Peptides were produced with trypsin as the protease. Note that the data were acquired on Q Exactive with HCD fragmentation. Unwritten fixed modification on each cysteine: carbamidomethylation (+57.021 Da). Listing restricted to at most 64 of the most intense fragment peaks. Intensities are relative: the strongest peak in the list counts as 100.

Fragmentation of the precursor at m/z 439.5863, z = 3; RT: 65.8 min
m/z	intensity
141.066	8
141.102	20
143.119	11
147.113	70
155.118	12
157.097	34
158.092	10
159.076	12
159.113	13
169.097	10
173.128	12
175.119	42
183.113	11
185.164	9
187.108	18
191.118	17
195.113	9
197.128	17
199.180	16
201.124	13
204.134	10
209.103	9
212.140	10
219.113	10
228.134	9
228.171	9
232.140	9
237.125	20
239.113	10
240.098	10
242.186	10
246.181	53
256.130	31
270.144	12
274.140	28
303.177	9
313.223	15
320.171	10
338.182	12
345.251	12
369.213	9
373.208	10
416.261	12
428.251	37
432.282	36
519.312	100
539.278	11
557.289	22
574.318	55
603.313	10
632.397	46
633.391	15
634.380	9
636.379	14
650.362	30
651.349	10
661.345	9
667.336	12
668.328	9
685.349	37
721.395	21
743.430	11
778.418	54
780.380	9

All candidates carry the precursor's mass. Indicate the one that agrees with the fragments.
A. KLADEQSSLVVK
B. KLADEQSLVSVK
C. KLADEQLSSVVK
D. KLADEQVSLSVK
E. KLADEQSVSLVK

Answer: C
b and y ions matched to peaks: 10 for A, 9 for B, 12 for C, 8 for D and 8 for E.

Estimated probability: 0.99
Assignments: 147.113 y1, 159.113 internal SV-CO, 169.097 internal SV-H2O, 173.128 y3++, 183.113 internal LS-H2O, 187.108 internal SV, 201.124 internal LS, 228.171 y2-H2O, 242.186 b2, 246.181 y2, 256.130 internal SSV-H2O, 270.144 b5-H2O++, 274.140 internal SSV, 313.223 b3, 345.251 y3, 373.208 internal SSVV, 428.251 b4, 432.282 y4, 519.312 y5, 539.278 b5-H2O, 557.289 b5, 632.397 y6, 667.336 b6-H2O, 668.328 b6-NH3, 685.349 b6, 743.430 y7-NH3